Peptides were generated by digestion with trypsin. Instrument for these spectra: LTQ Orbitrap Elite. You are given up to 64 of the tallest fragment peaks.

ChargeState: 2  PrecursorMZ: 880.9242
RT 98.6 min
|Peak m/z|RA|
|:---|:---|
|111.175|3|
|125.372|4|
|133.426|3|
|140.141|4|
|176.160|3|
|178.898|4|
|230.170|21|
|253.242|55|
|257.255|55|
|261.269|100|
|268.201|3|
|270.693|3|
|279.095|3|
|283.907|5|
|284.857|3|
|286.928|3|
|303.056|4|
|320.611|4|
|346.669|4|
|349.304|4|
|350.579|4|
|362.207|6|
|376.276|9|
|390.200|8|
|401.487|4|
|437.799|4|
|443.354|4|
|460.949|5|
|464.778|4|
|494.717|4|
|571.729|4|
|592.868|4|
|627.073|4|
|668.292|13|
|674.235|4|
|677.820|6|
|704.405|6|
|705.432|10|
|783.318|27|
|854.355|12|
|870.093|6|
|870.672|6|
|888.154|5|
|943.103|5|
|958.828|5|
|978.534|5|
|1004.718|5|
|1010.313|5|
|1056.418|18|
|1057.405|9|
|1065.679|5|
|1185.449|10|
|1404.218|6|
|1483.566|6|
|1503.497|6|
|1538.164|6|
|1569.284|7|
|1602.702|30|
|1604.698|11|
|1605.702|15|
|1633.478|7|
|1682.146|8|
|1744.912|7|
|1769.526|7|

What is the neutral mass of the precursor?
It is 1759.834 Da, since (m/z − 1.00728) × 2 gives that value.

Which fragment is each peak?
whole tag 230.170, a1 362.207, y1 376.276, b1 390.200, b3 668.292, y10-NH3^2+ 677.820, y4 705.432, b4 783.318, b5 854.355, y7 978.534, b7 1056.418, b8 1185.449

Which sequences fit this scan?
- (tmt)-C(cam)YDDASDELSK(tmt) (firm)